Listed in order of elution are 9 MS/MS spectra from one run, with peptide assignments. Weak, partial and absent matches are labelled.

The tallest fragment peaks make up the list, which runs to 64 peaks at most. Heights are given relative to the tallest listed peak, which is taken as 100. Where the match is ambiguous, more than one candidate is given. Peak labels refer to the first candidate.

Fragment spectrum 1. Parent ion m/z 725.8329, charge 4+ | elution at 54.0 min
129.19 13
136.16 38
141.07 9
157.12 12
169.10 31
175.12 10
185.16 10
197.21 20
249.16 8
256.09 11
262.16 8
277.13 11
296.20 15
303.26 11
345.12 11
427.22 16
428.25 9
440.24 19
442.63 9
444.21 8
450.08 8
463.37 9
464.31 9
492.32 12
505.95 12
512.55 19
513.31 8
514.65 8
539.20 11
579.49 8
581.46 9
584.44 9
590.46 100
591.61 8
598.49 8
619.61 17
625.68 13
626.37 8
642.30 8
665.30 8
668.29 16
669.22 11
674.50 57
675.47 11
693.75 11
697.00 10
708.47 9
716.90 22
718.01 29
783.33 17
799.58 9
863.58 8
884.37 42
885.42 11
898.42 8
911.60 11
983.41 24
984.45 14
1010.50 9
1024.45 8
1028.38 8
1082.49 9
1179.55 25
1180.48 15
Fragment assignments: 175.12 y1 +R | 303.26 y2 +Q | 440.24 y3 +H | 539.20 y4 +V | 668.29 y5 +E | 783.33 y6 +D | 884.37 y7 +T | 442.63 y7++ | 983.41 y8 +V | 492.32 y8++ | 1082.49 y9 +V | 1179.55 y10 +P | 590.46 y10++ | 674.50 y12++ +PA | 718.01 y13++ +S | 799.58 y14++ +Y | 863.58 y16++ +GA | 444.21 b5 | 1028.38 b12 | 514.65 b12++ | 665.30 y12-H2O++ | 157.12 b2 or y1-H2O | 136.16 imm(Y) | 885.42 y7 M+1 | 984.45 y8 M+1 | 1180.48 y10 M+1
Proposed sequence: VGN(deam)GDTGPNTGGM(ox)GAYSPAPVVTDEVHQR
Certainty: strong

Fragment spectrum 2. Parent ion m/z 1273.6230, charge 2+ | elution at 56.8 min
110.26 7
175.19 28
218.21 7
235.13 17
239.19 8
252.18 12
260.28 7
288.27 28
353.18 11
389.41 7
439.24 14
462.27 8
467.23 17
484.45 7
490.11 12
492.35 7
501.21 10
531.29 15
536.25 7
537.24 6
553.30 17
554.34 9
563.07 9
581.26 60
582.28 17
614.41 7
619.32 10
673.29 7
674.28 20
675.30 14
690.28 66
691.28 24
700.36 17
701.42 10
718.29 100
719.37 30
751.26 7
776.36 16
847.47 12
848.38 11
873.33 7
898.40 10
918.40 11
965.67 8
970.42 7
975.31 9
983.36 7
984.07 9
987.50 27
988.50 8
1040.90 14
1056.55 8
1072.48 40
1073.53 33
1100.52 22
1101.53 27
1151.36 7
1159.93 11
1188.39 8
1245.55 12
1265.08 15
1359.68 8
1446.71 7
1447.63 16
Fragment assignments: 175.19 y1 +R | 288.27 y2 +I | 531.29 y5 +GGE | 675.30 y7 +GS | 776.36 y8 +T | 847.47 y9 +A | 918.40 y10 +A | 1072.48 y12 +PG | 1359.68 y14 +PW(kyn) | 983.36 y20++ | 467.23 b4 | 581.26 b5 +N | 718.29 b6 +H | 987.50 b9 +PTA | 1100.52 b10 +I | 1245.55 y13-NH3 | 700.36 b6-H2O | 898.40 b8-H2O | 970.42 b9-NH3 | 439.24 a4 | 553.30 a5 | 690.28 a6 | 110.26 imm(H) | 582.28 b5 M+1 | 719.37 b6 M+1 | 988.50 b9 M+1 | 1073.53 y12 M+1
Proposed sequence: VETHNHPTAISPW(kyn)PGAATGSGGEIR
Certainty: strong

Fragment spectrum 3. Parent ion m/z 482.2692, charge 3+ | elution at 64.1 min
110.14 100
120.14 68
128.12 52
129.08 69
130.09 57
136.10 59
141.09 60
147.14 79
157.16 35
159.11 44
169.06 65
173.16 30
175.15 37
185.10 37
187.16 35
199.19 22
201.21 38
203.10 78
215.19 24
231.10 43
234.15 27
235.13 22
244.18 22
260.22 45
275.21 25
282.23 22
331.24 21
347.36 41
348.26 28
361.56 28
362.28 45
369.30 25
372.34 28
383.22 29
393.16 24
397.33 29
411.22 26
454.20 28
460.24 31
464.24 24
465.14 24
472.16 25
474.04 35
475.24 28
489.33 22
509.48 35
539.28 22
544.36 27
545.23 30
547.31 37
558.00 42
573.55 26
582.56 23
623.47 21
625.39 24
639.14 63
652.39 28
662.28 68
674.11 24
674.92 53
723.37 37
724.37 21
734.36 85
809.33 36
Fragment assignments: 147.14 y1 +K | 260.22 y2 +L | 331.24 y3 +A | 539.28 y5 +AH | 652.39 y6 +L | 723.37 y7 +A | 582.56 y11++ | 639.14 y12++ +L | 169.06 b2 +PA | 282.23 b3 +L | 411.22 b4 +E | 397.33 b8++ | 454.20 b9++ +L | 489.33 b10++ +A | 558.00 b11++ +H | 372.34 b11+++ | 129.08 y1-H2O | 393.16 b4-H2O | 141.09 a2 | 110.14 imm(H) | 724.37 y7 M+1
Proposed sequence: PALESSHALAHALK
Certainty: very strong

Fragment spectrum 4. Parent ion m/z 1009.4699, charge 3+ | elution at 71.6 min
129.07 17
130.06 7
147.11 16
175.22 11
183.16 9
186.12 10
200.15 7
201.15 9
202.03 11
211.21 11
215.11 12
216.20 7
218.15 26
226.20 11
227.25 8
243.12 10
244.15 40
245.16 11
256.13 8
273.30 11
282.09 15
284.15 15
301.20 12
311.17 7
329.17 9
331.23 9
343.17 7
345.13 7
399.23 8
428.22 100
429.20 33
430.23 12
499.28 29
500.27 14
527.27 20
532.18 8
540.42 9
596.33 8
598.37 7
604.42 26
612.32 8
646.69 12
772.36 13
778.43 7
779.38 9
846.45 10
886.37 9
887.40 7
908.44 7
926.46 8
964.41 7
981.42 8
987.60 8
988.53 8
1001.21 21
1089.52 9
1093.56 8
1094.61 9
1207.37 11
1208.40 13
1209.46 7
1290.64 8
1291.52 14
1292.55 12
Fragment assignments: 147.11 y1 +K | 218.15 y2 +A | 331.23 y3 +L | 428.22 y4 +P | 499.28 y5 +A | 612.32 y6 +L | 772.36 y7 +C(cam) | 886.37 y8 +N | 987.60 y9 +T | 129.07 b2 +GA | 243.12 b3 +N | 604.42 b11++ | 846.45 b16++ | 1208.40 b22++ | 200.15 y2-H2O | 201.15 y2-NH3 | 244.15 b5-H2O++ | 778.43 b7-H2O | 779.38 b7-NH3 | 908.44 b8-NH3 | 964.41 b9-H2O | 215.11 a3 | 1291.52 b24-NH3++ or b24-H2O++ | 429.20 y4 M+1
Proposed sequence: GANFDKYEGQD(-h2o)IVSNASC(cam)TTNC(cam)LAPLAK
Certainty: weak
Alternatives: GANFD(-h2o)KYEGQDIVSNASC(cam)TTNC(cam)LAPLAK (very weak); GANFDKYE(-h2o)GQDIVSNASC(cam)TTNC(cam)LAPLAK (very weak)
Positional isomers that this scan does not fully resolve.

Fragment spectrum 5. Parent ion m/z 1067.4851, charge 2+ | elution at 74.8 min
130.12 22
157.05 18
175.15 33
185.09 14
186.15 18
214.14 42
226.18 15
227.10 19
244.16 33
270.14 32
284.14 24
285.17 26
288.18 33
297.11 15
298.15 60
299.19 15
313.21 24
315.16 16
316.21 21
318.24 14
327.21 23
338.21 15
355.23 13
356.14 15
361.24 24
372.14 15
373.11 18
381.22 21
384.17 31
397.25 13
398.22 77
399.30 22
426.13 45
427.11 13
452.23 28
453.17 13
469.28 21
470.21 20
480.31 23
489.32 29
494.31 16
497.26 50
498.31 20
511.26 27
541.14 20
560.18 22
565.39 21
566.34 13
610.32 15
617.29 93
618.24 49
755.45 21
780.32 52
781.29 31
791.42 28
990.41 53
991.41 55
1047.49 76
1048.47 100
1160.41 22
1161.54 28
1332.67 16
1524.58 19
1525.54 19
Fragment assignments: 175.15 y1 +R | 361.24 y2 +W | 489.32 y3 +Q | 560.18 y4 +A | 617.29 y5 +G | 780.32 y6 +Y | 990.41 y8 +PL | 1047.49 y9 +G | 1332.67 y12 +GN(deam)L | 316.21 b2 +EW | 157.05 y1-H2O | 298.15 b2-H2O | 426.13 b3-H2O | 541.14 b4-H2O | 288.18 a2 | 618.24 y5 M+1 | 781.29 y6 M+1
Proposed sequence: EWQDENGN(deam)LGPLYGAQWR
Certainty: very weak
Alternatives: EWQDEN(deam)GNLGPLYGAQWR (very weak)
Positional isomers that this scan does not fully resolve.

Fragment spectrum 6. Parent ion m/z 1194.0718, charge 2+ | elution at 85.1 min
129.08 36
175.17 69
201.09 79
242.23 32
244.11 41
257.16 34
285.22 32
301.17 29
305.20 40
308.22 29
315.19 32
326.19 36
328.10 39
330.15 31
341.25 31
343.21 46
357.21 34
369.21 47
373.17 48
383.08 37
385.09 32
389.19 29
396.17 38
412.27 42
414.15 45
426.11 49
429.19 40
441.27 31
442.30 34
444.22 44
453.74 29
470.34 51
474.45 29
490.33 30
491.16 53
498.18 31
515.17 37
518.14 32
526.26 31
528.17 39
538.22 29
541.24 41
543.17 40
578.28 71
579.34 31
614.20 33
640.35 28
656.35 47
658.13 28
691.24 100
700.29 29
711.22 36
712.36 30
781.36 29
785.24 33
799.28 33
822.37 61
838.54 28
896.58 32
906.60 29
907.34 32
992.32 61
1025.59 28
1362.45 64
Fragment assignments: 305.20 y3 +SAK | 491.16 y5 +GE | 578.28 y6 +S | 691.24 y7 +L | 822.37 y8 +M | 992.32 y10 +AV | 1362.45 y14 | 201.09 b2 +AE | 444.22 b5 +AGD | 543.17 b6 +V | 614.20 b7 +A | 799.28 b9 +NA | 1025.59 b11 +IL | 129.08 y1-H2O | 426.11 b5-H2O | 711.22 b8-NH3 | 781.36 b9-H2O | 244.11 a3 | 301.17 a4 | 700.29 a8 | 579.34 y6 M+1
Proposed sequence: AEAGDVANAILD(-h2o)GTDAVMLSGESAK
Certainty: very weak
Alternatives: AEAGDVANAILDGTD(-h2o)AVMLSGESAK (very weak); AEAGDVANAILDGT(-h2o)DAVMLSGESAK (very weak)
Positional isomers that this scan does not fully resolve.

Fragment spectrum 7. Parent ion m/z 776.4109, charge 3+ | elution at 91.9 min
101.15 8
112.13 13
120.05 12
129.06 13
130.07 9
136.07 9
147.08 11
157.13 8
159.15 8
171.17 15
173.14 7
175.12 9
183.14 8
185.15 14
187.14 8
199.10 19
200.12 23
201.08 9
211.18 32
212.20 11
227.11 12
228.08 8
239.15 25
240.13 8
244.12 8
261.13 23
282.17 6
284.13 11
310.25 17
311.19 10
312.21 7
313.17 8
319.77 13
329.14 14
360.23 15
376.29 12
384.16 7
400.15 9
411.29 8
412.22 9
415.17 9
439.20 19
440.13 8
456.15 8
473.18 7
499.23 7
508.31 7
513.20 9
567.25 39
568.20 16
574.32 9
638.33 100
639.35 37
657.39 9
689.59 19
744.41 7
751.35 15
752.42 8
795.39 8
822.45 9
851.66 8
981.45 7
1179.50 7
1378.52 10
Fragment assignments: 147.08 y1 +K | 261.13 y2 +N | 360.23 y3 +V | 574.32 y5 +TL | 1179.50 y10 | 689.59 y12++ +PT | 239.15 b2 +(+26)-VL | 120.05 b2++ | 310.25 b3 +A | 439.20 b4 +E | 567.25 b5 +Q | 284.13 b5++ | 638.33 b6 +A | 319.77 b6++ | 751.35 b7 +L | 376.29 b7++ | 822.45 b8 +A | 129.06 y1-H2O | 244.12 y2-NH3 | 744.41 y13-H2O++ | 211.18 a2 | 282.17 a3 | 568.20 b5 M+1 | 639.35 b6 M+1 | 752.42 b7 M+1
Proposed sequence: (+26)-VLAEQALAQPTTDELM(ox)TLVNK
Certainty: strong

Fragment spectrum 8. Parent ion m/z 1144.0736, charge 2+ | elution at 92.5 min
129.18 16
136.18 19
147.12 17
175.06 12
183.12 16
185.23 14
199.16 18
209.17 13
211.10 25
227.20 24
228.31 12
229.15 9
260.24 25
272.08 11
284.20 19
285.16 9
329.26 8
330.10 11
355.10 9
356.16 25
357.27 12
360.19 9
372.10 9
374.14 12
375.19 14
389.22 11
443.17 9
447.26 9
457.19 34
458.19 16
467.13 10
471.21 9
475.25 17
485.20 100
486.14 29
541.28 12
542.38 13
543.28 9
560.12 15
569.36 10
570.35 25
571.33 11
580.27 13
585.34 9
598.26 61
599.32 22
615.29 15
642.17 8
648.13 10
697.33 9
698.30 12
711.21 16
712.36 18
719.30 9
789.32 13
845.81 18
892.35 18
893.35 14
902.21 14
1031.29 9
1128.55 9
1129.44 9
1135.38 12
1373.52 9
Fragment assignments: 147.12 y1 +K | 260.24 y2 +I | 375.19 y3 +D | 892.35 y9 | 1128.55 y11 +HV | 902.21 y17++ | 1031.29 y19++ +EE | 227.20 b2 +(ac)-LA | 356.16 b3 +E | 485.20 b4 +E | 598.26 b5 +I | 471.21 y4-H2O | 209.17 b2-H2O | 467.13 b4-H2O | 580.27 b5-H2O | 199.16 a2 | 457.19 a4 | 570.35 a5 | 698.30 b12++ or y14-H2O++ | 136.18 imm(Y) | 486.14 b4 M+1 | 599.32 b5 M+1
Proposed sequence: (ac)-LAEEIIYGVEHVSTGASNDIK
Certainty: strong

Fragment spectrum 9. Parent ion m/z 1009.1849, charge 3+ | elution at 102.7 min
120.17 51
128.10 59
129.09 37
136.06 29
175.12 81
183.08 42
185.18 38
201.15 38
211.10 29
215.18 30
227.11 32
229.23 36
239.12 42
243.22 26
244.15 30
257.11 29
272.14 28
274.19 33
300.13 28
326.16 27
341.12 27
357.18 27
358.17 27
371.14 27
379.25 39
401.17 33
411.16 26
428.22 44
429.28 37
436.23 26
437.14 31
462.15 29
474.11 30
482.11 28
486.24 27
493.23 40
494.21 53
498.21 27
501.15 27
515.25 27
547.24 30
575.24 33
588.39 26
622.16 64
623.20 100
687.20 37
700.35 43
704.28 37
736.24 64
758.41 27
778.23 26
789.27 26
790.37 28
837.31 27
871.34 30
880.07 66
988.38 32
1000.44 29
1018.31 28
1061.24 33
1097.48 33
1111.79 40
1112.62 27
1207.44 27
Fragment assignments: 175.12 y1 +R | 401.17 y3 +LI | 201.15 y3++ | 700.35 y6 +SVI | 758.41 y13++ | 880.07 y16++ +GGE | 1018.31 y18++ +YI | 1111.79 y20++ +TS | 257.11 b2 +(ac)-LT | 371.14 b3 +N | 428.22 b4 +G | 575.24 b5 +F | 704.28 b6 +E | 1207.44 b22++ | 239.12 b2-H2O | 411.16 b4-NH3 | 128.10 a1 | 229.23 a2 | 547.24 a5 | 120.17 imm(F) | 136.06 imm(Y)
Proposed sequence: (ac)-LTNGFEVTSYIGGEGHNLQEHSVILIR
Certainty: strong

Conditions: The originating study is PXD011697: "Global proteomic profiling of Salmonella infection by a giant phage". Sample source (organism): Salmonella phage SPN3US. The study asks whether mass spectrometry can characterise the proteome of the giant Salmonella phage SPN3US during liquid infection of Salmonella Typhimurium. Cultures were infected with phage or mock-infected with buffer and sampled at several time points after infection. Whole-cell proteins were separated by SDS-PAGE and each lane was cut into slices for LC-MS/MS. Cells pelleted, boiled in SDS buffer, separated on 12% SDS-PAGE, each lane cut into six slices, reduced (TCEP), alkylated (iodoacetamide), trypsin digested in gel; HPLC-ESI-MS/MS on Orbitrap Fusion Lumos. The sample: material: cells; medium: M9CA medium with glucose. Digestion was done with trypsin. Instrument = Orbitrap Fusion Lumos. Fragment tolerance: 0.5 m/z.